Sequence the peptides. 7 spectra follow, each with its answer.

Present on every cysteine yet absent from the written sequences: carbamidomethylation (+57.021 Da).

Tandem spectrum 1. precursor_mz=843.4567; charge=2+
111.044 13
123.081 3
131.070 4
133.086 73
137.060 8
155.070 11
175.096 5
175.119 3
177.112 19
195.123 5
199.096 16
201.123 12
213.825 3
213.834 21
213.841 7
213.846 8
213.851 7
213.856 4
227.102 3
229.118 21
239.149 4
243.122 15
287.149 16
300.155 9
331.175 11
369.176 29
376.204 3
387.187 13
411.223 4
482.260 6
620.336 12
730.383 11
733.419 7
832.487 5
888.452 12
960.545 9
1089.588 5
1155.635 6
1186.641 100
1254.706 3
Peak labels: y1 +R = 175.119, y6 = 620.336, y7 +I = 733.419, y8 +V = 832.487, y10 +GA = 960.545, y11 +E = 1089.588, y12 +P = 1186.641, b2 +DL = 229.118, b3 +A = 300.155, b4 +S = 387.187, b4-H2O = 369.176, b5-H2O = 482.260, a2 = 201.123, internal-PE = 227.102
Candidates, best first:
1. DLASLPEGAVIGTSSLR - high, 99%
Error: -0.4 ppm | Share of listed intensity explained: 45% | Bonds covered: 10 of 16 | Protein match: Porphobilinogen deaminase (hemC, P73660) | Taxon: Synechocystis sp.

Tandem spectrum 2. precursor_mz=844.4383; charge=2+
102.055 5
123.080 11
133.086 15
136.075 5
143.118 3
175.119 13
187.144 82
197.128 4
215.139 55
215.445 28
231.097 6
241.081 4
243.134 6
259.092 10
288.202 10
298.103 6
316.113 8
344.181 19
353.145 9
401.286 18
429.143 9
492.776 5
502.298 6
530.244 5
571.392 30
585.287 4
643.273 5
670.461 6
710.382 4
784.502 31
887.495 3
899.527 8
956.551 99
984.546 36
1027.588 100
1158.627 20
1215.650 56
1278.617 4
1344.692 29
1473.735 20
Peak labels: y1 +R = 175.119, y2 +L = 288.202, y3 +L = 401.286, y5 +GL = 571.392, y6 +V = 670.461, y7 +N = 784.502, y8 +D = 899.527, y9 +G = 956.551, y10 +A = 1027.588, y11 +M = 1158.627, y12 +G = 1215.650, y13 +E = 1344.692, y14 +E = 1473.735, b2 +TL = 215.139, b3 +E = 344.181, b5 +EG = 530.244, b2-H2O = 197.128, b6-H2O = 643.273, a2 = 187.144, internal-EE-CO = 231.097, internal-EE-H2O = 241.081, internal-LE = 243.134, internal-EE = 259.092, internal-EEG-H2O = 298.103, internal-EEG = 316.113, imm. E = 102.055
Candidates, best first:
1. TLEEGMAGDNVGLLLR - high, 99%
Error: +0.6 ppm | Share of listed intensity explained: 82% | Bonds covered: 13 of 15 | Protein match: Elongation factor Tu (tuf, P74227) | Taxon: Synechocystis sp.

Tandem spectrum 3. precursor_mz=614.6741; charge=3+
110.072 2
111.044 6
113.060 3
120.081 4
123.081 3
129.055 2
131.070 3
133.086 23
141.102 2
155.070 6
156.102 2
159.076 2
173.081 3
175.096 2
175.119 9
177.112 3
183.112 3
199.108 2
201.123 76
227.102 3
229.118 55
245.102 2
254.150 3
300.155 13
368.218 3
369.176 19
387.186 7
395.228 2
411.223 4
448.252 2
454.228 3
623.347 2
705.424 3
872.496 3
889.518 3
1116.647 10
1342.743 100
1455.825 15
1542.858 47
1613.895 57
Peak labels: y1 +R = 175.119, y8 = 889.518, y11 +GAV = 1116.647, y12++ +E = 623.347, y13 +P = 1342.743, y14 +L = 1455.825, y15 +S = 1542.858, y16 +A = 1613.895, b2 +DL = 229.118, b3 +A = 300.155, b4 +S = 387.186, y8-NH3 = 872.496, b4-H2O = 369.176, a2 = 201.123, internal-AS = 159.076, internal-PE-CO = 199.108, internal-PE = 227.102, internal-PEGAV = 454.228
Candidates, best first:
1. DLASLPEGAVIGTSSLRR - fairly high, 90%
Error: -0.1 ppm | Share of listed intensity explained: 83% | Bonds covered: 8 of 17 | Protein match: Porphobilinogen deaminase (hemC, P73660) | Taxon: Synechocystis sp.

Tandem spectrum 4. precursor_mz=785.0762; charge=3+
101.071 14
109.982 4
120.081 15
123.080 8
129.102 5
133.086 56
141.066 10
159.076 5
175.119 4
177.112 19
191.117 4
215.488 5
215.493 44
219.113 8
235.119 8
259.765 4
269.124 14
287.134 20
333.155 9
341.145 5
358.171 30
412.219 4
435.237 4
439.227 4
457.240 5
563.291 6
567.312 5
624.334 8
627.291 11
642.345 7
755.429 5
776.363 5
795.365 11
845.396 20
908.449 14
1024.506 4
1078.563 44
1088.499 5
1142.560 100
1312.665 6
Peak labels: y1 +R = 175.119, y3 +M[+15.9949]L = 435.237, y7 = 795.365, y8 +I = 908.449, y10 +PH = 1142.560, y12 +GI = 1312.665, b2 +GT = 159.076, b3 +Q = 287.134, b4 +A = 358.171, b5 +V = 457.240, y10-CH4SO = 1078.563, b2-H2O = 141.066, b3-H2O = 269.124, b4-NH3 = 341.145, b5-H2O = 439.227, b21-H2O++ = 1024.506, internal-PH = 235.119, imm. Q = 101.071
Candidates, best first:
1. GTQAVGLAETLGIPHISTGDM[+15.9949]LR - fairly high, 90%
Error: -1.7 ppm | Share of listed intensity explained: 54% | Bonds covered: 10 of 22 | Protein match: Adenylate kinase 1 (adk1, P73302) | Taxon: Synechocystis sp.

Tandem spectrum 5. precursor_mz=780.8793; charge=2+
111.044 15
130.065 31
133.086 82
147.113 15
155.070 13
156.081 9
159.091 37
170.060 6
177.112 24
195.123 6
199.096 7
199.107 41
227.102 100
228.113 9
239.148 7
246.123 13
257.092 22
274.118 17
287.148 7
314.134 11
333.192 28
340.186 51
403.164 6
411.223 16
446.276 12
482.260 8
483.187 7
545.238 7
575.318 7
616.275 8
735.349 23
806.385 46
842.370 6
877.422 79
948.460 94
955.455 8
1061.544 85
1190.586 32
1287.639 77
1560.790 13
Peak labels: y1 +K = 147.113, y2 +W = 333.192, y3 +L = 446.276, y4 +E = 575.318, y5 +C = 735.349, y6 +A = 806.385, y7 +A = 877.422, y8 +A = 948.460, y9 +L = 1061.544, y10 +E = 1190.586, y11 +P = 1287.639, b2 +WS = 274.118, a2 = 246.123, internal-PE-CO = 199.107, internal-PE = 227.102, internal-SPE = 314.134, internal-PEL = 340.186, internal-CEL = 403.164, internal-PELA = 411.223, internal-PELAA = 482.260, imm. W = 159.091
Candidates, best first:
1. WSPELAAACELWK - high, 99%
Error: -0.1 ppm | Share of listed intensity explained: 73% | Bonds covered: 11 of 12 | Protein match: Ribulose bisphosphate carboxylase large chain (cbbL, P54205) | Taxon: Synechocystis sp.

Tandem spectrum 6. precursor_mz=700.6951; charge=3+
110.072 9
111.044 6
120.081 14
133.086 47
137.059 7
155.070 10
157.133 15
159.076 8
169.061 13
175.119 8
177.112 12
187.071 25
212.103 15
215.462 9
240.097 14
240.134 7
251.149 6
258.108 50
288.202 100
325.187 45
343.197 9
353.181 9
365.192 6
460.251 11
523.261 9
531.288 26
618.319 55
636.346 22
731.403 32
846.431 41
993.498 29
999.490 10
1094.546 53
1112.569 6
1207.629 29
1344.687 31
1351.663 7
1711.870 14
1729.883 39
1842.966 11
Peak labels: y1 +R = 175.119, y2 +L = 288.202, y4 +GD = 460.251, y5 +A = 531.288, y6 +S = 618.319, y7 +L = 731.403, y8 +D = 846.431, y9 +F = 993.498, y10 +T = 1094.546, y11 +L = 1207.629, y12 +H = 1344.687, y16 = 1729.883, y17 +I = 1842.966, b2 +EG = 187.071, b3 +A = 258.108, y16-H2O = 1711.870, b2-H2O = 169.061, b3-H2O = 240.097, b4-H2O = 353.181, b13-H2O = 1351.663, a2 = 159.076, internal-HL = 251.149, internal-AIGT = 343.197, internal-VQH = 365.192, imm. H = 110.072, imm. F = 120.081
Candidates, best first:
1. EGAIGTVQHLTFDLSAGDLR - high, 99%
Error: -0.6 ppm | Share of listed intensity explained: 75% | Bonds covered: 14 of 19 | Protein match: Ferredoxin--NADP reductase (petH, Q55318) | Taxon: Synechocystis sp.

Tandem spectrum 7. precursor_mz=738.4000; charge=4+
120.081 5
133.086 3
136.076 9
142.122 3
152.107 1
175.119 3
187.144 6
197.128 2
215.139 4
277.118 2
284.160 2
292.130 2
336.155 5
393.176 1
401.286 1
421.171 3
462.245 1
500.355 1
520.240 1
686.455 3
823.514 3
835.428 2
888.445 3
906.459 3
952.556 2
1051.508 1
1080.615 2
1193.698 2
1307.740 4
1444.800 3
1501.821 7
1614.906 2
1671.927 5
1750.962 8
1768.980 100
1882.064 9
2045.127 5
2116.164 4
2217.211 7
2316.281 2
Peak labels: y1 +R = 175.119, y3 +LI = 401.286, y4 +V = 500.355, y6 +SV = 686.455, y7 +H = 823.514, y8 +E = 952.556, y9 +Q = 1080.615, y10 +L = 1193.698, y11 +N = 1307.740, y12 +H = 1444.800, y13 +G = 1501.821, y14 +I = 1614.906, y15 +G = 1671.927, y16 +P = 1768.980, y17 +I = 1882.064, y18 +Y = 2045.127, y19 +A = 2116.164, y20 +T = 2217.211, y21 +V = 2316.281, b2 +LT = 215.139, b9 = 906.459, y16-H2O = 1750.962, b2-H2O = 197.128, b3-H2O = 284.160, b9-H2O = 888.445, b10-H2O = 1051.508, a2 = 187.144, internal-FE = 277.118, internal-SGF = 292.130, internal-TAY = 336.155, internal-TSGF = 393.176, internal-SGFE = 421.171, internal-PGIGH = 462.245, imm. F = 120.081, imm. Y = 136.076
Candidates, best first:
1. LTSGFEVTAYIPGIGHNLQEHSVVLIR - high, 99%
Error: -0.1 ppm | Share of listed intensity explained: 96% | Bonds covered: 20 of 26 | Protein match: Small ribosomal subunit protein uS12 (rpsL, P74230) | Taxon: Synechocystis sp.

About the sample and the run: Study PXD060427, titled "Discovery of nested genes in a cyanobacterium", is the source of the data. Derived from Synechocystis sp. PCC 6803. The study combined ribosome profiling and deep proteomics to identify nested genes in the cyanobacterium Synechocystis sp. PCC 6803. FLAG-tagged proteins, including nested-gene products and their host-gene products, with sfGFP-FLAG as control, were expressed from a rhamnose-inducible plasmid and subjected to anti-FLAG co-immunoprecipitation in triplicate. Digestion enzyme: trypsin. Spectrometer: Q Exactive HF. Where isotope peaks gave a fragment's charge, it was converted to its singly charged m/z.